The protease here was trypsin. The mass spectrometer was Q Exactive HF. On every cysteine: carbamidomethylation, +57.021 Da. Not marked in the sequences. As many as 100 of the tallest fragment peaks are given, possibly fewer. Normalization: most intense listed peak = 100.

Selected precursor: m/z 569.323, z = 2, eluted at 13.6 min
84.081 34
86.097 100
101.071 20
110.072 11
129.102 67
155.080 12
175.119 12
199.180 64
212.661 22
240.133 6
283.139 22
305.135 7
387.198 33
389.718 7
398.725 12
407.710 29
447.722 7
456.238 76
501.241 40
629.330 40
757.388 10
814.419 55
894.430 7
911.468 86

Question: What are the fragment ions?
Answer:
m/z 84.08: immonium K-NH3
m/z 86.10: immonium L/I
m/z 101.07: immonium Q
m/z 155.08: internal PG
m/z 199.18: a2
m/z 283.14: internal PGQ
m/z 387.20: y3
m/z 407.71: y7²⁺
m/z 447.72: y8-NH3²⁺
m/z 456.24: y8²⁺
m/z 501.24: y4
m/z 629.33: y5
m/z 757.39: y6
m/z 814.42: y7
m/z 894.43: y8-NH3
m/z 911.47: y8

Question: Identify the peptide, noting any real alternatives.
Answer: LLPGQKNPRD
ID confidence: 0.99

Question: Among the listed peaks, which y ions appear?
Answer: y3, y4, y5, y6, y7 and y8.